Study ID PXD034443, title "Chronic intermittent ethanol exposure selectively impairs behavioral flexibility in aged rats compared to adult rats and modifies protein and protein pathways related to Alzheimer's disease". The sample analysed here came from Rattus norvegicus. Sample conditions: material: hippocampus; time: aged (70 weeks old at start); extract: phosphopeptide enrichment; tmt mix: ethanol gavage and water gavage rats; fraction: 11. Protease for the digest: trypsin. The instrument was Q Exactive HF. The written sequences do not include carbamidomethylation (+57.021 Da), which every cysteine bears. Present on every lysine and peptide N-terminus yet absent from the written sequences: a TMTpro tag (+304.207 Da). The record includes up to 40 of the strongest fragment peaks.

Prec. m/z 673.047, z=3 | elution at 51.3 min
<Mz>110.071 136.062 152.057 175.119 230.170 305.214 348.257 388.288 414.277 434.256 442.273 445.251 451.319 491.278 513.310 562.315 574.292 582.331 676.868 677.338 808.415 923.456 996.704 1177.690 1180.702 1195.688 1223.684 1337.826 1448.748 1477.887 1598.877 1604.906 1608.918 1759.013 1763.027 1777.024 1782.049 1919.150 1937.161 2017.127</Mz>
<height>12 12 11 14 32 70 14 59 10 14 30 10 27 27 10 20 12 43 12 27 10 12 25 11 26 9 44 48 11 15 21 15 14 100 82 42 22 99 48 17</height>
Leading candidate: HAS(+79.97)PEDIKK, probability 99%
Modified residues: phosphorylation on S3; Share of listed intensity explained: 28%; Bond coverage: 5 of 8; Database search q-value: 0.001; Neutral mass: 2016.119 Da
Peak identities: y1 451.319; y3 996.704; y6 1337.826; b1 442.273; b2 513.310; y8-H3PO4 1477.887; b3-H3PO4 582.331; b6-H3PO4 923.456; a1 414.277; precursor 2017.127; imm H 110.071; cleaved tag 305.214